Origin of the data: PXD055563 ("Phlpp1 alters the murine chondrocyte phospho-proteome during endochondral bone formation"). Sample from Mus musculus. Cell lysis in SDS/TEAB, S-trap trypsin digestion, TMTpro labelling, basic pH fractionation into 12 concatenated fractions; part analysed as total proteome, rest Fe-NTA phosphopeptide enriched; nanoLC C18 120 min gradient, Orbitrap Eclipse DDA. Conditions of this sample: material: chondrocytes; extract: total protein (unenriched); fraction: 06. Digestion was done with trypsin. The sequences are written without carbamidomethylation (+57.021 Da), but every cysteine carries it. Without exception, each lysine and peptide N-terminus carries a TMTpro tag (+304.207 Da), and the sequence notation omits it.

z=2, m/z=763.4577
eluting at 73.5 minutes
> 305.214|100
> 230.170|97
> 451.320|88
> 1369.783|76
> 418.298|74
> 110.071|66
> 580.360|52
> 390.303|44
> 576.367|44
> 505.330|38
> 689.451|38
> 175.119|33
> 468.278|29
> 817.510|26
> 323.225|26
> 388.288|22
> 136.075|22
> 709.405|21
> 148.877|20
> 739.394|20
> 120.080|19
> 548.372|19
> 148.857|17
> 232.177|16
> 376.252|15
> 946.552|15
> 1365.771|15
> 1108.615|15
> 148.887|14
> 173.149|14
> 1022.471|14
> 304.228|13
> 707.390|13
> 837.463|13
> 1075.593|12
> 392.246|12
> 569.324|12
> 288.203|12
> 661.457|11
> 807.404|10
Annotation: 305.214: tag ion; 451.320: y1; 418.298: b1; 580.360: y2; 390.303: a1; 576.367: b3; 505.330: b2; 689.451: b4; 817.510: b5; 709.405: y3; 548.372: a3; 946.552: b6; 1108.615: y7; 837.463: y4; 1075.593: b7; 661.457: a4
Proposed peptide: LSALQEEK
Assignment confidence: secure, 99%
Alternative assignments: -
Chemical formula: C55[13C]14H118N12[15N]4O21
Calculated monoisotopic mass: 1524.9009 Da
Mass error: -0.0 ppm
Matched intensity: 50%
Bond coverage: 7 of 7
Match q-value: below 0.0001
Taxon: Mus musculus
Residues the ladder does not order: none